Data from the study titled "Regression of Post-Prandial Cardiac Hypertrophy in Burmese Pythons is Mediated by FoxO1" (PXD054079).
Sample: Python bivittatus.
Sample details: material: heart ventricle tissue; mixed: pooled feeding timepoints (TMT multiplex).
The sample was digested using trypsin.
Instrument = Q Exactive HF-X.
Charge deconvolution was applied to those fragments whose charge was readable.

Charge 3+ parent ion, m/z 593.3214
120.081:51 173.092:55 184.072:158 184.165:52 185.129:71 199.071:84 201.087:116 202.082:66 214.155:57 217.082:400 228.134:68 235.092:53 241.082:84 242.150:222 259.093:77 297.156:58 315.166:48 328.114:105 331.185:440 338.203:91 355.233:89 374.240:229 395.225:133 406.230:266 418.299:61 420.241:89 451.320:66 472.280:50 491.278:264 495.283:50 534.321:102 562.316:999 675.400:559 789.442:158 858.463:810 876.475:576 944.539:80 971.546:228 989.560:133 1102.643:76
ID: (+304.21)-DAAINSLLQIAEES
Reliability: confident
PTMs: a TMTpro tag on the N-terminus | Chemical formula: C70[13C]7H129N17[15N]2O28 | Calculated monoisotopic mass: 1776.9430 Da | Mass error: -0.4 ppm | Intensity explained: 76% | Observed mass: 1776.942 Da | Residues the ladder does not order: Q9-E12, E13-S14
Peak annotations:
- internal-AE-CO, 173.092
- internal-NS-H2O, 184.072
- internal-AI, 185.129
- internal-AE, 201.087
- internal-NS, 202.082
- internal-LQ-CO, 214.155
- y2-H2O, 217.082
- internal-IN, 228.134
- y2, 235.092
- internal-EE-H2O, 241.082
- internal-LQ, 242.150
- internal-EE, 259.093
- internal-INS-H2O, 297.156
- internal-INS, 315.166
- internal-LLQ, 355.233
- b1, 420.241
- b2, 491.278
- a3, 534.321
- b3, 562.316
- b4, 675.400
- b5, 789.442
- b6-H2O, 858.463
- b6, 876.475
- b7-H2O, 971.546
- b7, 989.560
- b8, 1102.643